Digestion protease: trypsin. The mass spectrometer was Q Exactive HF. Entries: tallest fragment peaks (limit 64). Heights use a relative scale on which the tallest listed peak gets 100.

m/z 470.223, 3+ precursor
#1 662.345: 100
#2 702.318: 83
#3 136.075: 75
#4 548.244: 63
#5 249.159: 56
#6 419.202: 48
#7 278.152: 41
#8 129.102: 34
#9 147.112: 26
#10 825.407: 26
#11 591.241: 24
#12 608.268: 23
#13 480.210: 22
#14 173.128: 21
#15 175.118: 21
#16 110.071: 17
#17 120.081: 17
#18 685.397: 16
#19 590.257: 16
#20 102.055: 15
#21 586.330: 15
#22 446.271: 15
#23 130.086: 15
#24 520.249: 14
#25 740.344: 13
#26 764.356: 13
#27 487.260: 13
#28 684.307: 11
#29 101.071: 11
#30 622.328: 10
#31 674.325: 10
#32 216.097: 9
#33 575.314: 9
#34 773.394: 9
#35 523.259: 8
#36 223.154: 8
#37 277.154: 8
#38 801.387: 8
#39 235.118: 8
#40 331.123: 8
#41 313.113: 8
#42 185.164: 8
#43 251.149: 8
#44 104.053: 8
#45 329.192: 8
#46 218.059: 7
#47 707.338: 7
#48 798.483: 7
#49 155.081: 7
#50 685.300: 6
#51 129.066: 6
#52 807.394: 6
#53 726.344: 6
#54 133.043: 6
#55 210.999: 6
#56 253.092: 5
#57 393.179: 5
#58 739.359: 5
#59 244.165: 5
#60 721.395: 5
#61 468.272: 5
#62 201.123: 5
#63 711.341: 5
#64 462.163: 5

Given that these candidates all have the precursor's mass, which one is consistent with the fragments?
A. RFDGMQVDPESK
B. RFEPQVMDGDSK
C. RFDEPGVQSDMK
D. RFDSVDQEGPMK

Result: C, RFDEPGVQSDMK. Matching the b and y ions to the spectrum gives 3 for A, 1 for B, 11 for C and 3 for D.

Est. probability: 0.99
Ion assignments: Q immonium at 101.07; E immonium at 102.06; M immonium at 104.05; F immonium at 120.08; y1-H2O at 129.10; y1-NH3 at 130.09; y1 at 147.11; y2 at 278.15; internal QSD-H2O at 313.11; internal QSD at 331.12; y3 at 393.18; b3 at 419.20; internal QSDM at 462.16; y4 at 480.21; a4 at 520.25; b4 at 548.24; y5-H2O at 590.26; y5-NH3 at 591.24; y5 at 608.27; a6 at 674.33; b6-H2O at 684.31; b6 at 702.32; y6 at 707.34; y7 at 764.36; a7 at 773.39; b7 at 801.39
Another precursor seems to contribute: LYSESLAR, 2+, precursor 469.75. Ions: y1 at 175.12; b2 at 277.15; y4 at 446.27; y5 at 575.31; y6 at 662.35; y7 at 825.41